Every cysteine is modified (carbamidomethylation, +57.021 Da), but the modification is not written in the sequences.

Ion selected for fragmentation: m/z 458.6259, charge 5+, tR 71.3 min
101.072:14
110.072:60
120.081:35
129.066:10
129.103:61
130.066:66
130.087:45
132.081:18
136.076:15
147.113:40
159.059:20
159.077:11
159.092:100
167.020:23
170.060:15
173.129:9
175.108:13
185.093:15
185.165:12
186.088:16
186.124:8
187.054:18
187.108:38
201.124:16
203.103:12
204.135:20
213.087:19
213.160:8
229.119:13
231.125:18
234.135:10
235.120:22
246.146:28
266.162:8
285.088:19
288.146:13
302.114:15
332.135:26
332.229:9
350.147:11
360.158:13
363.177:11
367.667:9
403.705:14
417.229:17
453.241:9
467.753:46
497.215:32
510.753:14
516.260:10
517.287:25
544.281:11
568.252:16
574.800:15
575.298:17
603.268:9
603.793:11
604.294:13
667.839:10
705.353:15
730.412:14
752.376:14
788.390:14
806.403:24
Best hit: HPDFATTGQWDVTTERDGKK (prob. 0.99)
Modified residues: none
Chemical formula: C99H149N29O34
Theoretical neutral mass: 2288.0822 Da
Protein match: Flavin-containing monooxygenase 3 (FMO3, P31513)
Position in protein: 116-135
Organism: Homo sapiens
Measured neutral mass: 2288.093 Da
Marked peaks:
101.072:14 [Imm-Q]
110.072:60 [Imm-H]
120.081:35 [Imm-F]
129.066:10 [unassigned]
129.103:61 [y1-H2O]
130.066:66 [unassigned]
130.087:45 [y1-NH3]
132.081:18 [unassigned]
136.076:15 [unassigned]
147.113:40 [y1]
159.059:20 [unassigned]
159.077:11 [unassigned]
159.092:100 [Imm-W]
167.020:23 [unassigned]
170.060:15 [unassigned]
173.129:9 [unassigned]
175.108:13 [unassigned]
185.093:15 [unassigned]
185.165:12 [unassigned]
186.088:16 [unassigned]
186.124:8 [unassigned]
187.054:18 [unassigned]
187.108:38 [unassigned]
201.124:16 [unassigned]
203.103:12 [unassigned]
204.135:20 [unassigned]
213.087:19 [unassigned]
213.160:8 [unassigned]
229.119:13 [unassigned]
231.125:18 [unassigned]
234.135:10 [unassigned]
235.120:22 [b2]
246.146:28 [unassigned]
266.162:8 [unassigned]
285.088:19 [unassigned]
288.146:13 [unassigned]
302.114:15 [unassigned]
332.135:26 [b3-H2O]
332.229:9 [y3]
350.147:11 [b3]
360.158:13 [internal PDF]
363.177:11 [unassigned]
367.667:9 [unassigned]
403.705:14 [unassigned]
417.229:17 [y7 2+]
453.241:9 [unassigned]
467.753:46 [y8 2+]
497.215:32 [b4]
510.753:14 [unassigned]
516.260:10 [unassigned]
517.287:25 [y9 2+]
544.281:11 [unassigned]
568.252:16 [b5]
574.800:15 [y10 2+]
575.298:17 [y10 2+ M+1]
603.268:9 [unassigned]
603.793:11 [unassigned]
604.294:13 [unassigned]
667.839:10 [y11 2+]
705.353:15 [unassigned]
730.412:14 [unassigned]
752.376:14 [unassigned]
788.390:14 [unassigned]
806.403:24 [unassigned]

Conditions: Origin (species): Homo sapiens. Sample details: method: Q Exactive, LC-MS/MS. Digestion protease: trypsin. Which fragmentation method? HCD.